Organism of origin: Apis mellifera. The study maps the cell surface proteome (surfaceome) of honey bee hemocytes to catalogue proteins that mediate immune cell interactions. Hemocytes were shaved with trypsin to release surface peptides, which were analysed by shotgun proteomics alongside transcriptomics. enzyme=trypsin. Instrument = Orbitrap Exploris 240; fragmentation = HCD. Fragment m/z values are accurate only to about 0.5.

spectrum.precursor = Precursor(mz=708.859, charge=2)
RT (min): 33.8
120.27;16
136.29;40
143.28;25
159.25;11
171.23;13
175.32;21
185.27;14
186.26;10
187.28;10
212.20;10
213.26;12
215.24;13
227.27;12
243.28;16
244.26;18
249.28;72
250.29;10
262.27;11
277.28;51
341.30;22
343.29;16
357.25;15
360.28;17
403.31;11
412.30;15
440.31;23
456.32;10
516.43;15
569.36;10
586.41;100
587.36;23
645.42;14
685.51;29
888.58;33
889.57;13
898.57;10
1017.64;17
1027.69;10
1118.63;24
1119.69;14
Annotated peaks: 175.32 = y1, 403.31 = y3, 516.43 = y4, 645.42 = y5, 888.58 = y7, 1017.64 = y8, 1118.63 = y9, 171.23 = b2, 586.41 = b6, 569.36 = b6-NH3, 143.28 = a2, 159.25 = imm W, 587.36 = b6 isotope, 889.57 = y7 isotope, 1119.69 = y9 isotope
Matches:
#1 GLQTEGWEIVER	99%
Modifications: none; Molecular formula: C62H97N17O21; Theoretical neutral mass: 1415.7045 Da; Intensity explained: 42%; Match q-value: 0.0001; Measured neutral mass: 1415.703 Da